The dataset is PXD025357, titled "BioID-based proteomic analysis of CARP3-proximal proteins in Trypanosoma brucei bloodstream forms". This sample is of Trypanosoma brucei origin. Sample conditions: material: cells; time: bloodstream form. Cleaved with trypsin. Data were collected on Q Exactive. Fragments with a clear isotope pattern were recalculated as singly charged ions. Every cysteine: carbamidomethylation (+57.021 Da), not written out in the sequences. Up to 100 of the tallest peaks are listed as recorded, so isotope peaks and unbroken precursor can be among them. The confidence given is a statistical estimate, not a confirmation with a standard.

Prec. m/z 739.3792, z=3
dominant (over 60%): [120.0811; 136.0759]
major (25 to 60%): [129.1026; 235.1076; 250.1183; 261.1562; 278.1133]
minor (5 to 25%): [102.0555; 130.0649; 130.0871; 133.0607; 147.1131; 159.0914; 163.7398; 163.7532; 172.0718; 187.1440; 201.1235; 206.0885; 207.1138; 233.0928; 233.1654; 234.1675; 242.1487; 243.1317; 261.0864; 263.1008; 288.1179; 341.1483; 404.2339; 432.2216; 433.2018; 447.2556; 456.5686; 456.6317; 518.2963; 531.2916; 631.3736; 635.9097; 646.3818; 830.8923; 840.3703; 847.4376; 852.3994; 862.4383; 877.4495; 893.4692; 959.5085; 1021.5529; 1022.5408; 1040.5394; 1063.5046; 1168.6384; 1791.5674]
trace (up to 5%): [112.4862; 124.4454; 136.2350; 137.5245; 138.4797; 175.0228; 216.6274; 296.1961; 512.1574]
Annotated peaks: {"102.0555": "Imm-E", "120.0811": "Imm-F", "129.1026": "y1-H2O", "130.0871": "y1-NH3", "136.0759": "Imm-Y", "147.1131": "y1", "288.1179": "ATD internal", "447.2556": "y4", "518.2963": "y5", "631.3736": "y6", "847.4376": "b8", "893.4692": "y8", "1022.5408": "y9-H2O", "1040.5394": "y9", "1063.5046": "b10"}
Interpretation: KYALEGNATDLFDFIASNVK (probable)
Formula: C101H154N24O32
Calculated mass: 2215.1161 Da
Mass error: -0.1 ppm
Organism: Trypanosoma brucei